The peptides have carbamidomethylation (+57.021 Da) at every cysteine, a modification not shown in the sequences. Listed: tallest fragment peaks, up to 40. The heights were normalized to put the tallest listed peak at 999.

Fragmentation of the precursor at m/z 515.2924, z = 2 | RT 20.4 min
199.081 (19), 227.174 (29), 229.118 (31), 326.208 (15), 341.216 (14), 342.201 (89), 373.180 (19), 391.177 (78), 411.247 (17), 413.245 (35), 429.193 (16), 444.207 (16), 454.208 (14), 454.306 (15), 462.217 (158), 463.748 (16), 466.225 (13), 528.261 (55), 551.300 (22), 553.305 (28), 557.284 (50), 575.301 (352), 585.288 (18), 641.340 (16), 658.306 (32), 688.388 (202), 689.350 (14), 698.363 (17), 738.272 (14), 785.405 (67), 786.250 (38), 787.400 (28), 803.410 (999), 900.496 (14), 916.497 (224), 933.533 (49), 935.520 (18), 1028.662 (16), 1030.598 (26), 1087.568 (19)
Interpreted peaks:
  391.177 y3+
  462.217 y4+
  575.301 y5+
  688.388 y6+
  803.410 y7+
  916.497 y8+
  227.174 b2+
  342.201 b3+
  444.207 y4-H2O+
  785.405 y7-H2O+
  229.118 LD internal
  429.193 LADE internal
Peptide matches: {"LLDILADEK": "high"}
Elemental formula: C46H80N10O16; Monoisotopic mass: 1028.5754 Da; Cleavages seen: 6 of 8; Measured neutral mass: 1028.570 Da; Order taken from the database: D7-K9

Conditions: Proteins were proteolysed with trypsin. MS/MS acquired on timsTOF Pro.